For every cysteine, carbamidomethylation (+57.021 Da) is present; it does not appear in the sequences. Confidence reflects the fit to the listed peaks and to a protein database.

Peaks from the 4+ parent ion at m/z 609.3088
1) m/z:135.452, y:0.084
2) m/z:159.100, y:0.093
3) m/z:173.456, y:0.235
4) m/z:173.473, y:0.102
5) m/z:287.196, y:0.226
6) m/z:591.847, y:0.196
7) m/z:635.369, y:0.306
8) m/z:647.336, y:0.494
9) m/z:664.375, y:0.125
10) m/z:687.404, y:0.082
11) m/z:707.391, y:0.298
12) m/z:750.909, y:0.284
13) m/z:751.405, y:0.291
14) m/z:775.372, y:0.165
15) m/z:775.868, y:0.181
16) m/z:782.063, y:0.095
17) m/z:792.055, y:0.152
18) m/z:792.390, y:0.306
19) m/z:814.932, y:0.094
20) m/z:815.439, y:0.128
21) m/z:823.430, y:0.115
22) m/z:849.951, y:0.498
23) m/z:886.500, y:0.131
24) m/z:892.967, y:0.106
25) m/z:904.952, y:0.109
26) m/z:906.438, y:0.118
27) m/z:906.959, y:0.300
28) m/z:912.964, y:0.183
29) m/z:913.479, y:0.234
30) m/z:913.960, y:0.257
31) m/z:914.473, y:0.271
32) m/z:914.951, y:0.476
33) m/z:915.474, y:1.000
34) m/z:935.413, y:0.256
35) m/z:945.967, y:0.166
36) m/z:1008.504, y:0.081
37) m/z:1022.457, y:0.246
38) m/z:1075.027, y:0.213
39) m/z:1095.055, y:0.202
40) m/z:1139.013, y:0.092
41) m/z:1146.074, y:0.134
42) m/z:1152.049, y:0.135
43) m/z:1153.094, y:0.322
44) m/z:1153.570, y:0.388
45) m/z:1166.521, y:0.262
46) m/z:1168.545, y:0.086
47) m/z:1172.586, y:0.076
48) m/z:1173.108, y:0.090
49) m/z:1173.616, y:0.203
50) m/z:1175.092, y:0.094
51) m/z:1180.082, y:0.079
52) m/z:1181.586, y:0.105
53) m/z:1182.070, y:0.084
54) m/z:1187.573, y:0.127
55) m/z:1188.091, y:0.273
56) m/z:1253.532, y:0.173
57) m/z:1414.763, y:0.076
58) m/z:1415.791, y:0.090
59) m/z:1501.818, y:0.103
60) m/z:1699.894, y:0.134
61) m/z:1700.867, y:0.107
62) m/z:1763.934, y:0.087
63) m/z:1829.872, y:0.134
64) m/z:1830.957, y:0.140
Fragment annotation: 287.196: z2 | 591.847: z10++ | 635.369: z11++ | 647.336: c6 | 687.404: z5 | 707.391: z13++ | 750.909: z14++ | 751.405: z14++ iso1 | 775.372: c15++ | 775.868: c15++ iso1 | 814.932: z15++ | 815.439: z15++ iso1 | 886.500: z7 | 935.413: c8 | 1008.504: z18++ | 1022.457: c9 | 1075.027: c20++ | 1153.094: c21++ | 1166.521: c11 | 1253.532: c12 | 1501.818: z14+H
Putative peptide: ETATLNCQSSGSKPAAQLTWRK (0.99)
PTMs: only the fixed ones
Molecular formula: C102H168N32O35S
Mass error: -0.4 ppm
Bond coverage: 11 of 21
Organism: Mus musculus
Precursor neutral mass: 2433.206 Da

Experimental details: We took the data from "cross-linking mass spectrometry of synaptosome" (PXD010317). Organism of origin: Mus musculus. Protease used: trypsin. The fragmentation method was ETD, and the measurements were made on LTQ Orbitrap Elite.